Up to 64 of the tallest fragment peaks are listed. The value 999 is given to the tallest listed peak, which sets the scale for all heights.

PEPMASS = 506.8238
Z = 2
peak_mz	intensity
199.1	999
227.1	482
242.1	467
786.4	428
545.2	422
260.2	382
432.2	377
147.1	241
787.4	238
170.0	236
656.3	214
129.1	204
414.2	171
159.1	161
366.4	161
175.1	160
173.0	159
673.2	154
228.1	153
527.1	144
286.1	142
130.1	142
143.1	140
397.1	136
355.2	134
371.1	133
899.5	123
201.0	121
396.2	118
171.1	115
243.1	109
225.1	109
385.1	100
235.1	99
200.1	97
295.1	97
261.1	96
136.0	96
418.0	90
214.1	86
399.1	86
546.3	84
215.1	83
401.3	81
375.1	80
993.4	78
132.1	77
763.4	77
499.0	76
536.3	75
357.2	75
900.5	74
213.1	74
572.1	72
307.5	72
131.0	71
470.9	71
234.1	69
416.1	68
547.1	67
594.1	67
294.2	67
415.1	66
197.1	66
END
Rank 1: LIIQLDK[+42.0106]K, near certain, 99%
Modified residues: acetylation on K7 | Molecular formula: C47H85N11O13 | Monoisotopic mass: 1011.6328 Da | Mass error: +0.2 ppm | Protein's organism: Rattus norvegicus | Precursor neutral mass: 1011.633 Da | Order not shown by the fragments: D6-K7
What each peak is:
- 147.1: y1
- 432.2: y3
- 545.2: y4
- 673.2: y5
- 786.4: y6
- 899.5: y7
- 227.1: b2
- 129.1: y1-H2O
- 414.2: y3-H2O
- 656.3: y5-NH3
- 199.1: a2
- 546.3: y4 M+1
- 787.4: y6 M+1
- 900.5: y7 M+1

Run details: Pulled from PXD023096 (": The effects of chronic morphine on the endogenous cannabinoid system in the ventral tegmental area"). Organism: Rattus norvegicus. Recorded for this sample: strain: Sprague Dawley; material: ventral tegmental area tissue; extract: RIPA lysate, SDS-PAGE in-gel trypsin digest. Mass spectrometer: Orbitrap Fusion Lumos. MS2 resolution: low (0.5 m/z tolerance).